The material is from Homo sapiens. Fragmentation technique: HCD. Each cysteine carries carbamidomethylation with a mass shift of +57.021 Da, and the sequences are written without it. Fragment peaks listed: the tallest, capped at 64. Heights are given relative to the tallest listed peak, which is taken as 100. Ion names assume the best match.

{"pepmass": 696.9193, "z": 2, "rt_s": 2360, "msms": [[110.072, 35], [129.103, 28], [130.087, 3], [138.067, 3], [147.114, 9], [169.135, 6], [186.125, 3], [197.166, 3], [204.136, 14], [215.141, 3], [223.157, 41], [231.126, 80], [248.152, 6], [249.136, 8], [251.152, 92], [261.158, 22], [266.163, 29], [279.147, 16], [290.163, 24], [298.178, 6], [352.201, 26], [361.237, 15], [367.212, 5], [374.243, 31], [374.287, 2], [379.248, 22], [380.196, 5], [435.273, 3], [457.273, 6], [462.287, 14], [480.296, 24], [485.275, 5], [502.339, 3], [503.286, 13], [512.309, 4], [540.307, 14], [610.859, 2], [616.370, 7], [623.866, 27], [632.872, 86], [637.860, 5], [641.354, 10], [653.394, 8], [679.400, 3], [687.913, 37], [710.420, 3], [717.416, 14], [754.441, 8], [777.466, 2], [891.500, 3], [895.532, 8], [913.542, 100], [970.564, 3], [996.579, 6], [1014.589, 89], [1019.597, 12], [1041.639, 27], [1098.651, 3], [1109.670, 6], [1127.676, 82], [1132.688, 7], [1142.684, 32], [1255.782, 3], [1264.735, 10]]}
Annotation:
m/z 147.114: y1 +K
m/z 204.136: y2 +G
m/z 261.158: y3 +G
m/z 374.243: y4 +L
m/z 503.286: y5 +E
m/z 616.370: y6 +L
m/z 717.416: y7 +T
m/z 913.542: y9 +PV
m/z 457.273: y9++
m/z 1014.589: y10 +T
m/z 1127.676: y11 +L
m/z 1264.735: y12 +H
m/z 632.872: y12++
m/z 266.163: b2 +KH
m/z 379.248: b3 +L
m/z 480.296: b4 +T
m/z 777.466: b7 +PVT
m/z 1019.597: b9 +LE
m/z 1132.688: b10 +L
m/z 623.866: b12++ +GG
m/z 129.103: y1-H2O
m/z 130.087: y1-NH3
m/z 186.125: y2-H2O
m/z 485.275: y5-H2O
m/z 895.532: y9-H2O
m/z 996.579: y10-H2O
m/z 1109.670: y11-H2O
m/z 248.152: b2-H2O
m/z 249.136: b2-NH3
m/z 361.237: b3-H2O
m/z 462.287: b4-H2O
m/z 687.913: precursor-H2O++
m/z 215.141: int. LT
m/z 223.157: int. HL-CO
m/z 251.152: int. HL
m/z 298.178: int. TPV
m/z 352.201: int. HLT
m/z 540.307: int. PVTLE
m/z 653.394: int. PVTLEL
m/z 110.072: immonium H
Matches:
#1 KHLTPVTLELGGK, confident, 99%
Chemical formula: C63H109N17O18
Calculated monoisotopic mass: 1391.8136 Da
Mass error: +7.5 ppm
Bond coverage: 11 of 12
Measured neutral mass: 1391.824 Da
Residues the ladder does not order: P5-V6